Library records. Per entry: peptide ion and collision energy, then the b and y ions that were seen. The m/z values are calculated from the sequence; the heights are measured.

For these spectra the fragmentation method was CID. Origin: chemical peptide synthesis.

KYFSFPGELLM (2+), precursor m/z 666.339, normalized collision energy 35
"263.142","17" "y2"
"292.166","2" "b2"
"337.171","2" "b5 2+"
"376.226","5" "y3"
"414.208","2" "b7 2+"
"439.234","11" "b3"
"478.729","4" "b8 2+"
"505.269","1" "y4"
"526.266","23" "b4"
"535.271","48" "b9 2+"
"562.291","9" "y5"
"591.813","100" "b10 2+"
"659.343","75" "y6"
"673.334","56" "b5"
"770.387","7" "b6"
"806.412","11" "y7"
"827.409","2" "b7"
"893.444","10" "y8"
"956.451","22" "b8"
"1040.512","3" "y9"
"1069.535","60" "b9"
"1182.619","35" "b10"
"1203.575","1" "y10"

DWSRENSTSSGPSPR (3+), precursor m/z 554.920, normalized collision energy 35
"228.632","10" "y4 2+"
"257.143","3" "y5 2+"
"272.172","7" "y2"
"300.659","3" "y6 2+"
"302.114","10" "b2"
"344.175","7" "y7 2+"
"359.204","3" "y3"
"394.698","7" "y8 2+"
"438.186","17" "b7 2+"
"456.257","100" "y4"
"488.710","31" "b8 2+"
"513.278","55" "y5"
"532.226","34" "b9 2+"
"545.247","17" "b4"
"575.742","21" "b10 2+"
"600.310","48" "y6"
"604.252","38" "b11 2+"
"637.808","10" "y12 2+"
"652.779","3" "b12 2+"
"681.324","48" "y13 2+"
"687.342","48" "y7"
"696.295","3" "b13 2+"
"788.390","10" "y8"
"875.422","7" "y9"
"976.412","7" "b8"

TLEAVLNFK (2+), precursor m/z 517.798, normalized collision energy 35
"215.139","29" "b2"
"294.181","7" "y2"
"344.182","10" "b3"
"408.224","19" "y3"
"410.732","3" "y7 2+"
"415.219","9" "b4"
"467.274","2" "y8 2+"
"620.377","16" "y5"
"627.371","8" "b6"
"691.414","30" "y6"
"741.414","2" "b7"
"820.456","100" "y7"

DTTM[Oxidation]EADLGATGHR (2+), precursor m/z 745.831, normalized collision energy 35
"312.178","2" "y2"
"369.199","8" "y3"
"465.165","2" "b4"
"470.247","14" "y4"
"541.284","8" "y5"
"587.269","8" "y11 2+"
"594.208","5" "b5"
"598.306","34" "y6"
"637.793","18" "y12 2+"
"658.775","2" "b13 2+"
"665.245","5" "b6"
"688.317","100" "y13 2+"
"711.390","36" "y7"
"780.272","10" "b7"
"826.417","21" "y8"
"893.356","8" "b8"
"897.454","21" "y9"
"950.377","2" "b9"
"1021.414","5" "b10"
"1026.496","14" "y10"
"1122.462","3" "b11"
"1173.532","2" "y11"
"1316.542","4" "b13"

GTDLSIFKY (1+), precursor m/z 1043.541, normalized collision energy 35
"310.176","9" "y2"
"387.187","17" "b4"
"457.245","58" "y3"
"474.219","14" "b5"
"570.329","24" "y4"
"587.304","32" "b6"
"657.361","30" "y5"
"734.372","47" "b7"
"770.445","100" "y6"
"862.467","28" "b8"
"885.472","17" "y7"
"986.519","1" "y8"

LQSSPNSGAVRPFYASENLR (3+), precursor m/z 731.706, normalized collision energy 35
"242.150","4" "b2"
"329.182","1" "b3"
"627.310","3" "b6"
"676.359","2" "y11 2+"
"711.878","1" "y12 2+"
"714.342","3" "b7"
"740.389","2" "y13 2+"
"783.905","2" "y14 2+"
"840.926","1" "y15 2+"
"889.453","28" "y16 2+"
"932.969","18" "y17 2+"
"953.458","2" "b18 2+"
"976.485","100" "y18 2+"
"1096.542","1" "y9"

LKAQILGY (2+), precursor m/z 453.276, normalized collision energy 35
"182.081","36" "y1"
"221.145","2" "b4 2+"
"239.103","73" "y2"
"242.186","36" "b2"
"313.223","7" "b3"
"334.229","2" "b6 2+"
"352.187","38" "y3"
"362.739","2" "b7 2+"
"441.282","36" "b4"
"465.271","36" "y4"
"554.366","46" "b5"
"593.329","6" "y5"
"664.366","57" "y6"
"667.450","100" "b6"
"724.472","38" "b7"
"792.461","8" "y7"

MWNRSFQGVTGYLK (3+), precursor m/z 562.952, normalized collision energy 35
"212.134","1" "y3 2+"
"240.644","2" "y4 2+"
"260.197","3" "y2"
"291.168","3" "y5 2+"
"294.639","2" "b4 2+"
"318.127","14" "b2"
"338.155","2" "b5 2+"
"369.213","2" "y7 2+"
"411.689","8" "b6 2+"
"423.260","2" "y3"
"432.170","6" "b3"
"433.243","10" "y8 2+"
"475.719","18" "b7 2+"
"480.282","14" "y4"
"504.229","23" "b8 2+"
"506.777","7" "y9 2+"
"550.293","5" "y10 2+"
"553.764","40" "b9 2+"
"581.329","34" "y5"
"588.271","5" "b4"
"604.287","7" "b10 2+"
"628.343","4" "y11 2+"
"632.798","1" "b11 2+"
"675.303","4" "b5"
"680.398","10" "y6"
"685.365","100" "y12 2+"
"714.330","5" "b12 2+"
"737.419","52" "y7"
"770.872","9" "b13 2+"
"778.404","78" "y13 2+"
"822.372","12" "b6"
"865.478","12" "y8"
"950.430","4" "b7"
"1007.452","3" "b8"
"1012.546","2" "y9"

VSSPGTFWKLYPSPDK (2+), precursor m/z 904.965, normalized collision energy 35
"359.193","10" "y3"
"446.225","3" "y4"
"543.277","22" "y5"
"640.837","1" "y10 2+"
"676.330","3" "b7"
"682.356","2" "b12 2+"
"691.361","3" "y11 2+"
"706.341","17" "y6"
"719.872","1" "y12 2+"
"768.398","100" "y13 2+"
"811.914","45" "y14 2+"
"819.425","10" "y7"
"831.912","5" "b15 2+"
"855.430","12" "y15 2+"
"862.409","3" "b8"
"947.520","9" "y8"
"990.504","1" "b9"
"1103.588","10" "b10"
"1133.599","15" "y9"
"1266.652","26" "b11"
"1280.667","8" "y10"
"1363.704","2" "b12"
"1381.715","3" "y11"
"1438.737","3" "y12"
"1450.737","4" "b13"
"1535.789","5" "y13"
"1662.816","3" "b15"

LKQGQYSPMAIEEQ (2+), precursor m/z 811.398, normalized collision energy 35
"242.186","3" "b2"
"276.119","5" "y2"
"370.245","3" "b3"
"405.162","10" "y3"
"427.266","2" "b4"
"518.246","14" "y4"
"552.779","2" "b10 2+"
"555.325","8" "b5"
"589.283","10" "y5"
"609.321","4" "b11 2+"
"673.842","8" "b12 2+"
"718.388","38" "b6"
"720.323","8" "y6"
"738.364","57" "b13 2+"
"754.856","3" "y13 2+"
"805.420","3" "b7"
"817.376","17" "y7"
"902.473","3" "b8"
"904.408","45" "y8"
"1033.514","29" "b9"
"1067.471","12" "y9"
"1104.551","48" "b10"
"1195.530","3" "y10"
"1217.635","100" "b11"
"1252.551","4" "y11"
"1346.677","36" "b12"
"1380.610","20" "y12"
"1475.720","24" "b13"

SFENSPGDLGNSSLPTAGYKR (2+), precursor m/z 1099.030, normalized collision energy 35
"466.277","2" "y3"
"523.299","10" "y4"
"565.225","13" "b5"
"594.336","6" "y5"
"597.317","2" "y11 2+"
"625.828","2" "y12 2+"
"662.278","1" "b6"
"682.370","10" "y13 2+"
"695.383","4" "y6"
"719.299","2" "b7"
"739.884","3" "y14 2+"
"792.436","100" "y7"
"816.921","33" "y16 2+"
"834.326","15" "b8"
"860.437","15" "y17 2+"
"905.520","18" "y8"
"917.458","27" "y18 2+"
"947.411","6" "b9"
"981.979","9" "y19 2+"
"992.552","20" "y9"
"1004.432","4" "b10"
"1011.974","2" "b20 2+"
"1055.514","17" "y20 2+"
"1079.584","15" "y10"
"1118.475","3" "b11"
"1193.627","4" "y11"
"1205.507","3" "b12"
"1250.649","37" "y12"
"1292.539","3" "b13"
"1363.733","77" "y13"
"1405.623","9" "b14"
"1478.760","7" "y14"
"1502.676","2" "b15"
"1535.781","6" "y15"
"1603.724","2" "b16"
"1632.834","26" "y16"
"1719.866","2" "y17"

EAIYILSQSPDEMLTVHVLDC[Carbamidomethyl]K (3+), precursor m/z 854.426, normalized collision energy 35
"307.143","6" "y2"
"314.171","4" "b3"
"477.234","7" "b4"
"590.318","11" "b5"
"608.315","1" "y10 2+"
"703.403","12" "b6"
"771.382","4" "y6"
"778.876","27" "y13 2+"
"790.435","8" "b7"
"822.392","75" "y14 2+"
"870.450","1" "y7"
"886.421","10" "y15 2+"
"918.493","8" "b8"
"929.937","94" "y16 2+"
"971.498","2" "y8"
"986.479","100" "y17 2+"
"1005.525","5" "b9"
"1043.021","46" "y18 2+"
"1124.553","46" "y19 2+"
"1128.067","9" "b20 2+"
"1181.095","2" "y20 2+"